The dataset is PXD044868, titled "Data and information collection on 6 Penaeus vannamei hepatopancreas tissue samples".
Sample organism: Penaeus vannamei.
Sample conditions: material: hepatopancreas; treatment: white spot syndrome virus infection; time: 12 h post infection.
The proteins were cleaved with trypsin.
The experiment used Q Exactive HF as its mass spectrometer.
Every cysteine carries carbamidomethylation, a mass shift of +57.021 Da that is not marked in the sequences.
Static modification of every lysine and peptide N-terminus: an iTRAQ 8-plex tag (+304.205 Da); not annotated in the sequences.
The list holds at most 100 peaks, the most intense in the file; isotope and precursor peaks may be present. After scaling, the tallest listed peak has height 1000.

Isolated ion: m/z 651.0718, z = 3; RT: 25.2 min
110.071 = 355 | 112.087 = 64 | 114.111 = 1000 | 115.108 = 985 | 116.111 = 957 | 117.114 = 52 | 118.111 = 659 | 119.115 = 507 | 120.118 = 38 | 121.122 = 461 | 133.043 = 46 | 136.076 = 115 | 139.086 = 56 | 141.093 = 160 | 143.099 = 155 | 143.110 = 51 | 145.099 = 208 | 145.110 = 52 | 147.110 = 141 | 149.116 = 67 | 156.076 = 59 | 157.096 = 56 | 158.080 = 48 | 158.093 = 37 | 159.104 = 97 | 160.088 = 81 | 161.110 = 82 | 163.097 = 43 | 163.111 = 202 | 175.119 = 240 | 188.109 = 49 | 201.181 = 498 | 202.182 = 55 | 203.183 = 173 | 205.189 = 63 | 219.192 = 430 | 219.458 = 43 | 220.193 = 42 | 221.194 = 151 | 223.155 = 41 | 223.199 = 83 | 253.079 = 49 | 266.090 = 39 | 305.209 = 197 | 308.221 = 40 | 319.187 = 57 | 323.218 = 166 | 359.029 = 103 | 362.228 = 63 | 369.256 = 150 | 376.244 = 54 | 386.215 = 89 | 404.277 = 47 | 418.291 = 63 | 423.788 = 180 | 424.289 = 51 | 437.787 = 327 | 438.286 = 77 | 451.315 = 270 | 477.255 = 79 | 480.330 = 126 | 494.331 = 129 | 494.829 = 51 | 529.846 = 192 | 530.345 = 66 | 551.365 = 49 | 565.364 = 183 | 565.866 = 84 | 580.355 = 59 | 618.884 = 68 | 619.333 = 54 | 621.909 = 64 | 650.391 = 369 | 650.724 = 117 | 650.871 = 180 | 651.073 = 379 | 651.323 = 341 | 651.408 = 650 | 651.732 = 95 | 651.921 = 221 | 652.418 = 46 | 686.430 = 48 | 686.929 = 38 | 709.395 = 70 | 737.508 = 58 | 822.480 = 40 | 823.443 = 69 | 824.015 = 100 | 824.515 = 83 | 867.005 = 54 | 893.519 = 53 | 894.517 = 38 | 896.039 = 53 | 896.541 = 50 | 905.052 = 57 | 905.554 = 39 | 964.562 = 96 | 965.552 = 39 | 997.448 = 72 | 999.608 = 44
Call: KHIAAIEEK - secure, 99%
Modified residues: only the fixed ones | Elemental formula: C67[13C]21H151N22[15N]3O23 | Matched intensity: 54% | Bonds covered: 8 of 8 | From protein: SPARC-like protein (A0A7D5R6B9) | Position in protein: 30-38 | Taxon: Penaeus vannamei | Residues whose order the peaks leave open: none
Ion assignments: y1 = 451.315; y2 = 580.355; y3 = 709.395; y4 = 822.480; y5 = 893.519; y6 = 964.562; b1 = 737.508; b1^2 = 369.256; b2^2 = 437.787; b3^2 = 494.331; b4^2 = 529.846; b5^2 = 565.364; b6^2 = 621.909; b7^2 = 686.430; prec^3 = 651.073; imm H = 110.071; intact tag = 305.209; reporter = 114.111; reporter = 115.108; reporter = 116.111; reporter = 117.114; reporter = 118.111; reporter = 119.115; reporter = 120.118; reporter = 121.122; b2^2 iso1 = 438.286; b3^2 iso1 = 494.829; b4^2 iso1 = 530.345; b5^2 iso1 = 565.866; prec^3 iso1 = 651.408; b7^2 iso1 = 686.929; y5 iso1 = 894.517